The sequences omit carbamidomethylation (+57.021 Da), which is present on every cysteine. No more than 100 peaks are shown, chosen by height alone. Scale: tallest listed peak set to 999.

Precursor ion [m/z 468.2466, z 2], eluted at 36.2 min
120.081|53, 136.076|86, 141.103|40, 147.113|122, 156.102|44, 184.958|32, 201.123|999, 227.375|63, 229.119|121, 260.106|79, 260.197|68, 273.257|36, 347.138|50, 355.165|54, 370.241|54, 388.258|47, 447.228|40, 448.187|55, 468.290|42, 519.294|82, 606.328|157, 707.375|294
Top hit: DLTSMQLK (confident, 98%)
Chemical formula: C39H70N10O14S
Theoretical neutral mass: 934.4794 Da
Mass error: -0.8 ppm
Intensity explained: 79%
Bonds covered: 6 of 7
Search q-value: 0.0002
Precursor neutral mass: 934.479 Da
Order not fixed by the main ion series: D1-L2
Annotated peaks: 147.113: y1, 201.123: a2, 229.119: b2, 260.106: int MQ, 260.197: y2, 347.138: int SMQ, 388.258: y3, 448.187: int TSMQ, 519.294: y4, 606.328: y5, 707.375: y6

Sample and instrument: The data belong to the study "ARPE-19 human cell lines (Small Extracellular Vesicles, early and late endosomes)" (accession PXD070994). Species: Homo sapiens. Sample conditions: strain: ARPE-19; material: late endosomes; genotype: wild type. Proteins were cut into peptides with trypsin. Instrument of acquisition: Q Exactive HF.